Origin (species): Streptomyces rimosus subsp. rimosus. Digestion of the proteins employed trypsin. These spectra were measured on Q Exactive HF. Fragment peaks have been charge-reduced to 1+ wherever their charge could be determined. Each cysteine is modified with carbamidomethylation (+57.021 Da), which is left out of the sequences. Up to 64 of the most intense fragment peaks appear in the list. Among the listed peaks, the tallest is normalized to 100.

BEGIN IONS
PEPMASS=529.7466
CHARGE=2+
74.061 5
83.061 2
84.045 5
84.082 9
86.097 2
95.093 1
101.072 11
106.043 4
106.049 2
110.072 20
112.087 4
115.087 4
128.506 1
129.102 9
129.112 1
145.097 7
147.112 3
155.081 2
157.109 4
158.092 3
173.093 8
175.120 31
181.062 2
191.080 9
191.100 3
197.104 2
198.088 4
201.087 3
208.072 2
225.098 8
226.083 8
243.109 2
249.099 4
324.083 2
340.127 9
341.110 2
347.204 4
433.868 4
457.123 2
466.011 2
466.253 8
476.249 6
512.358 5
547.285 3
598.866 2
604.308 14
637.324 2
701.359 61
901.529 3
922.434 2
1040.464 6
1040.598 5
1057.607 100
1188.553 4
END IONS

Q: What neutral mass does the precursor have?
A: 1057.479 Da, found by subtracting 1.00728 from the m/z and multiplying the difference by 2.

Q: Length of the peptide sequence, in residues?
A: 10 residues long.

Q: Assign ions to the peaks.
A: immonium T = 74.061, immonium E-18 = 84.045, a1 = 101.072, immonium R-17 = 112.087, y1-18 = 157.109, y1-17 = 158.092, y1 = 175.120, b2-18 = 225.098, b2-17 = 226.083, b2 = 243.109, b3-18 = 340.127, b3-17 = 341.110, y3 = 347.204, y4 = 476.249, y5 = 547.285, y6 = 604.308, y7 = 701.359

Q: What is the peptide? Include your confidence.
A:
* QNDPGAETAR | high

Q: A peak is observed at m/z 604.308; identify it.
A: Assignment for m/z 604.308: y6, i.e. the last 6 residues (GAETAR), charge 1+.

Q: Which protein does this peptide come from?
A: Transketolase 2 (tktB, A0ABY3YVY9), residues 4 to 13.

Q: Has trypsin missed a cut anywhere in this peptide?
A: There are none.